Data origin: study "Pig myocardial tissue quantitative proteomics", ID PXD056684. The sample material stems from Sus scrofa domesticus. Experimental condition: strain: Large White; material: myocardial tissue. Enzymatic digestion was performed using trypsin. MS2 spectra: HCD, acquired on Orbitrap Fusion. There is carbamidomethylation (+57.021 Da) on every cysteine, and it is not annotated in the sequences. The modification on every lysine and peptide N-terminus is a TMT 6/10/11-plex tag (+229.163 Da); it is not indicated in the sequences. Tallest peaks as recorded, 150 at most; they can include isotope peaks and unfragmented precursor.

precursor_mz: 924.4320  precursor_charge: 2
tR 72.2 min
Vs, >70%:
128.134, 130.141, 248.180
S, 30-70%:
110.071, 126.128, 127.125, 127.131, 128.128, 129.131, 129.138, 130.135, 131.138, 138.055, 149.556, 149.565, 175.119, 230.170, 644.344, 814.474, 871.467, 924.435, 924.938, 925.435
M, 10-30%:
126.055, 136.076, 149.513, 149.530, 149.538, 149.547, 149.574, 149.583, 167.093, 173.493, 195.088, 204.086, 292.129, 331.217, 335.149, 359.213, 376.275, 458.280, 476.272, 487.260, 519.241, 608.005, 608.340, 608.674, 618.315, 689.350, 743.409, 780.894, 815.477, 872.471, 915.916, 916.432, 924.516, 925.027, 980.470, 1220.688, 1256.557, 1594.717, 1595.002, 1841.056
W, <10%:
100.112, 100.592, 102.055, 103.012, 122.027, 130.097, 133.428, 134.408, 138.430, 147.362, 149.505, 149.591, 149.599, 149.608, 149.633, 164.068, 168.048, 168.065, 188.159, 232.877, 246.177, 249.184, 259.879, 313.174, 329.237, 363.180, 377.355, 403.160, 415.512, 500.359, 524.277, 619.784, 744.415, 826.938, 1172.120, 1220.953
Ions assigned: 102.055 = Imm-E | 126.128 = reporter ion | 127.125 = reporter ion | 127.131 = reporter ion | 128.128 = reporter ion | 128.134 = reporter ion | 129.131 = reporter ion | 129.138 = reporter ion | 130.135 = reporter ion | 130.141 = reporter ion | 131.138 = reporter ion | 136.076 = Imm-Y | 175.119 = y1 | 230.170 = intact tag | 331.217 = a1 | 335.149 = y2 | 359.213 = b1 | 519.241 = b2 | 618.315 = b3 | 689.350 = b4 | 915.916 = parent-NH3 2+ | 924.435 = parent 2+ | 924.938 = parent 2+ M+1 | 925.435 = parent 2+ M+2 | 980.470 = b6
ID: ECVAYQYQLECR
Conf.: very strong, 99%
Formula: C76[13C]4H123N20[15N]O25S2
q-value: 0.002